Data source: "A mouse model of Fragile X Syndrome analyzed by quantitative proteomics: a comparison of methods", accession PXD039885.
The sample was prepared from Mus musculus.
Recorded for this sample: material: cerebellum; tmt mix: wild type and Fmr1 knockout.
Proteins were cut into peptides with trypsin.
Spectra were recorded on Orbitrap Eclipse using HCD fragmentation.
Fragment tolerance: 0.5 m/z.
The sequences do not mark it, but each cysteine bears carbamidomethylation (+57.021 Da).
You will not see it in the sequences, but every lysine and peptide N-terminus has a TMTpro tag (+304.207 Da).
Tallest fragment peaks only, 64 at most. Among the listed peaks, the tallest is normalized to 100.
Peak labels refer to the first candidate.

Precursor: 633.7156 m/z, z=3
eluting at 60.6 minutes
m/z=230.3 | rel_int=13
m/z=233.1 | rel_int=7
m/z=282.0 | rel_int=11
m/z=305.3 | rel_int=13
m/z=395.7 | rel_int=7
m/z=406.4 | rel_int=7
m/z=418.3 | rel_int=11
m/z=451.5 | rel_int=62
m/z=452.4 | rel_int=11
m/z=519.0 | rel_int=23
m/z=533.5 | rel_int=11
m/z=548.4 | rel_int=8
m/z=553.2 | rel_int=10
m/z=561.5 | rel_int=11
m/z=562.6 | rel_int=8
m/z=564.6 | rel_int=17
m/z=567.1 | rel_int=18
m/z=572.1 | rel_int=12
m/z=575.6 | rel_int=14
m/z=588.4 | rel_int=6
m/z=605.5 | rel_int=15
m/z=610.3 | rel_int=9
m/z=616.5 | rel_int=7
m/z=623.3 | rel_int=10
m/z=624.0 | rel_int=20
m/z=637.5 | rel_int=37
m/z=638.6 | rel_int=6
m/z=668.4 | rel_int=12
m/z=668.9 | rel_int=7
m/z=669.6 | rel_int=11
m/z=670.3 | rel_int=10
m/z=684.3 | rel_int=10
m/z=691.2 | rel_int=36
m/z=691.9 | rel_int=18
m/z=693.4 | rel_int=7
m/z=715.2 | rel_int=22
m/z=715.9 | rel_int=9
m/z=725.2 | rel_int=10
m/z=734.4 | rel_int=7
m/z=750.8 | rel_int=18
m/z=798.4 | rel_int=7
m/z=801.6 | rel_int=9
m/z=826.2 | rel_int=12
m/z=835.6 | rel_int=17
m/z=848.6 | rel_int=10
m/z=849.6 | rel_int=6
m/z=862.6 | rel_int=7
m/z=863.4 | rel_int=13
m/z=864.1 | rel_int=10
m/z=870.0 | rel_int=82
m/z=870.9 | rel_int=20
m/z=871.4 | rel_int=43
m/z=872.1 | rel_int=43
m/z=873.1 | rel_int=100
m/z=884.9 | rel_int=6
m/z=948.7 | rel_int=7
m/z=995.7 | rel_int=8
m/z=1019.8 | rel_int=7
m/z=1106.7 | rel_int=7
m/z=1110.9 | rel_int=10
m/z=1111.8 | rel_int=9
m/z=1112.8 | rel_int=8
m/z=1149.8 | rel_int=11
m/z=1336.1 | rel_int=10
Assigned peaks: 418.3 b1 | 451.5 y1 | 452.4 y1 iso1 | 519.0 b6^2+ | 533.5 b2 | 564.6 y2 | 575.6 b7^2+ | 668.4 b8^2+ | 684.3 y8^2+ | 725.2 b9^2+ | 750.8 y3 | 801.6 b4-NH3 | 948.7 b5-NH3 | 1019.8 b6-NH3 | 1149.8 b7
Match: IDREFALWLK (confidence 0.99)
Modified residues: only the fixed ones
Formula: C78[13C]14H145N17[15N]4O21
Precursor mass error: -1.3 ppm
Bond coverage: 6 of 9
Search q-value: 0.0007
Protein match: Structural maintenance of chromosomes flexible hinge domain-containing protein 1 (Smchd1, Q6P5D8)
Location: 555-564
Order not fixed by the main ion series: R3-A6